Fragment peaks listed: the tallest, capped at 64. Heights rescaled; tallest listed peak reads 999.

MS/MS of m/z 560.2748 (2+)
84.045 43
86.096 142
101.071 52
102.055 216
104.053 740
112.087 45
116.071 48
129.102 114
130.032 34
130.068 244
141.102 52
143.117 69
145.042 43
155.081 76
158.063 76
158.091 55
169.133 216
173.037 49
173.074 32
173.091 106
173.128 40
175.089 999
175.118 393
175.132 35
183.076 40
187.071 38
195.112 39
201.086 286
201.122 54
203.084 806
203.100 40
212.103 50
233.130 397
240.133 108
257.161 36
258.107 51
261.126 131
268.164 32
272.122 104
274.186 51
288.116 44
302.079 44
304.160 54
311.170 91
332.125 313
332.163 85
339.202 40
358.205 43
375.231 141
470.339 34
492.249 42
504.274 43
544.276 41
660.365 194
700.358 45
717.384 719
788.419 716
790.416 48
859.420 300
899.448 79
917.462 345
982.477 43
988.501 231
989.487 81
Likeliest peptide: MAEAGVGETVR [0.99]
Mods: none; Explained intensity: 70%; Cleavages seen: 9 of 10; Protein: Putative Efflux transporter, membrane fusion protein (NITMOv2_4292, A0A0K2GIH5); Residues: 322-332; Protein's organism: Nitrospira moscoviensis; Observed mass: 1118.535 Da
Fragment ions:
84.045 43 imm. E-H2O
86.096 142 unknown
101.071 52 unknown
102.055 216 imm. E
104.053 740 imm. M
112.087 45 imm. R-NH3
116.071 48 unknown
129.102 114 unknown
130.032 34 unknown
130.068 244 unknown
141.102 52 unknown
143.117 69 unknown
145.042 43 unknown
155.081 76 unknown
158.063 76 unknown
158.091 55 y1-NH3
169.133 216 unknown
173.037 49 unknown
173.074 32 unknown
173.091 106 AE-CO internal
173.128 40 TV-CO internal
175.089 999 a2
175.118 393 y1
175.132 35 unknown
183.076 40 AE-H2O internal
187.071 38 GE internal
195.112 39 unknown
201.086 286 AE internal
201.122 54 TV internal
203.084 806 b2
203.100 40 unknown
212.103 50 unknown
233.130 397 unknown
240.133 108 unknown
257.161 36 y2-NH3
258.107 51 EAG internal
261.126 131 unknown
268.164 32 unknown
272.122 104 AEA internal
274.186 51 y2
288.116 44 GET internal
302.079 44 unknown
304.160 54 unknown
311.170 91 unknown
332.125 313 b3
332.163 85 unknown
339.202 40 unknown
358.205 43 y3-NH3
375.231 141 y3
470.339 34 unknown
492.249 42 unknown
504.274 43 y4
544.276 41 unknown
660.365 194 y6
700.358 45 y7-NH3
717.384 719 y7
788.419 716 y8
790.416 48 unknown
859.420 300 unknown
899.448 79 y9-H2O
917.462 345 y9
982.477 43 unknown
988.501 231 y10
989.487 81 unknown

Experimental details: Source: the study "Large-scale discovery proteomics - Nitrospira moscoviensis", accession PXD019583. Sample organism: Nitrospira moscoviensis. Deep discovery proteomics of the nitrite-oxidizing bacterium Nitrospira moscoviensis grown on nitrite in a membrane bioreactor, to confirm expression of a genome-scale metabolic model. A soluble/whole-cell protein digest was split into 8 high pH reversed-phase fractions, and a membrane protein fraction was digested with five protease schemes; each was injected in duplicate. Recorded for this sample: run type: fraction series; strain: M-1; genome: NZ_CP011801.1; material: cells; medium: NOB mineral salts medium with nitrite; setting: membrane bioreactor, steady state; extract: soluble protein fraction, high pH reversed-phase fractionated; fraction: high pH fraction 1. Proteins were proteolysed with trypsin. The measurements were made on Q Exactive.